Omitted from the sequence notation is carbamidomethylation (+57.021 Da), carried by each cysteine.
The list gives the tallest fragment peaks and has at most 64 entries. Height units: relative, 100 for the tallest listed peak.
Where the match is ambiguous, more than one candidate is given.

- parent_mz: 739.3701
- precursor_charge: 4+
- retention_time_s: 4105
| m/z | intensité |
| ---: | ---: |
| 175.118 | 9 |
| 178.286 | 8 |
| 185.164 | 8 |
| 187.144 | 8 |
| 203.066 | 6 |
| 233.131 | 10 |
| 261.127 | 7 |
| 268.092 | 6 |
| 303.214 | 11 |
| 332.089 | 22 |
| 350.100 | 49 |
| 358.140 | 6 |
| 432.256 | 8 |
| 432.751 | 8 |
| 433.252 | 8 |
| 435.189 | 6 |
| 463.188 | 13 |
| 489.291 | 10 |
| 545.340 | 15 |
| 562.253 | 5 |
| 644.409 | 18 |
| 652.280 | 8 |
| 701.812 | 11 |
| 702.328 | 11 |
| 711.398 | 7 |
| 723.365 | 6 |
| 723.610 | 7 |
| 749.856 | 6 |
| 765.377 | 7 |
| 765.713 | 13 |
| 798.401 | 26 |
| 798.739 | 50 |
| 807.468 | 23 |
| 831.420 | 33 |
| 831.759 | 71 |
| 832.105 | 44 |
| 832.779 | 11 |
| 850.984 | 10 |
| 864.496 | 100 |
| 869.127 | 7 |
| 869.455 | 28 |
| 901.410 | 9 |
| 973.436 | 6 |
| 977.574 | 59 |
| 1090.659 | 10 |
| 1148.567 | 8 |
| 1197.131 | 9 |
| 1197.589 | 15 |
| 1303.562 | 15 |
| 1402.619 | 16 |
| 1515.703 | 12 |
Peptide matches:
#1 DSM(+15.99)IVVW(+31.99)ERPASDGGSEILGYVLEKR, 75%
Observed mass: 2953.451 Da
Fragment assignments: {"864.496": "y(7)", "831.759": "y(22)+++ 13C", "977.574": "y(8)", "798.739": "y(21)+++ 13C", "350.100": "b(3)", "831.420": "y(22)+++", "798.401": "y(21)+++", "807.468": "y(6)", "332.089": "b(3)-H2O", "644.409": "y(5)", "1402.619": "b(12)-NH3", "545.340": "y(4)", "1197.589": "b(10)-CH4SO", "463.188": "b(4)", "765.713": "y(20)+++ 13C", "303.214": "y(2)", "701.812": "b(12)-NH3++", "233.131": "int M(+15.99)I-CO", "1090.659": "y(9)", "489.291": "y(8)++", "175.118": "y(1)", "433.252": "y(7)++ 13C", "432.751": "y(7)++", "432.256": "y(3)", "765.377": "y(20)+++", "869.127": "y(23)+++", "261.127": "int M(+15.99)I", "723.610": "precursor-CH4SO++++ 13C", "203.066": "b(2)", "435.189": "a(4)", "723.365": "precursor-CH4SO++++", "562.253": "b(5)"}

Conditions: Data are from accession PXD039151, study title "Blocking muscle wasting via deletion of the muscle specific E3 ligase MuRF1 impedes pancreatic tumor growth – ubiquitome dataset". The sample analysed here came from Mus musculus. The enzyme used for digestion was trypsin. Fragmentation was carried out by HCD, with Orbitrap Fusion Lumos as the instrument.